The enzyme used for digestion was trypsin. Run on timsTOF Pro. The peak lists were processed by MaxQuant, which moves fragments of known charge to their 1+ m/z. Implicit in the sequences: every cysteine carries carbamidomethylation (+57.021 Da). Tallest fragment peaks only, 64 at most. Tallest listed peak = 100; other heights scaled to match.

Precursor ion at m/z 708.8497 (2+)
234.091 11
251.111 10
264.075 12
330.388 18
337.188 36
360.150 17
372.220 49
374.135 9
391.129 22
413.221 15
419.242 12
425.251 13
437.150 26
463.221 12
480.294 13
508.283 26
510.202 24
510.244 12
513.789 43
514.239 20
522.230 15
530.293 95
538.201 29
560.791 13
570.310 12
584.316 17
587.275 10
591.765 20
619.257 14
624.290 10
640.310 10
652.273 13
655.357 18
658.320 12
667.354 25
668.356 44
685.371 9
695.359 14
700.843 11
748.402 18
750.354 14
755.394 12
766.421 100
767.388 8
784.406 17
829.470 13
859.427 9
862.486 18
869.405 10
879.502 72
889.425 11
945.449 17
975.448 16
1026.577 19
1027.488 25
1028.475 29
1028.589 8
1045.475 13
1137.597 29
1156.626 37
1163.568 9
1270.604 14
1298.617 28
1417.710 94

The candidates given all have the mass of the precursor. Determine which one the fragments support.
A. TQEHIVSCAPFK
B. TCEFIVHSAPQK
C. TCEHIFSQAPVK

B, i.e. TCEFIVHSAPQK.

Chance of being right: 99%
Fragment assignments: y7 at 766.421, y5 at 530.293, y8 at 879.502, y3 at 372.220, y9++ at 513.789, b4 at 538.201, y10-H2O at 1137.597, y11-NH3 at 1298.617, CEF internal at 437.150, y6 at 667.354, a4 at 510.202, b3 at 391.129, b9-H2O++ at 514.239, y9 at 1026.577, y7-H2O at 748.402, y8-NH3 at 862.486, b11 at 1270.604, b6 at 750.354, b9 at 1045.475, y4-H2O at 425.251, y11++ at 658.320, a2 at 234.091, b7-H2O at 869.405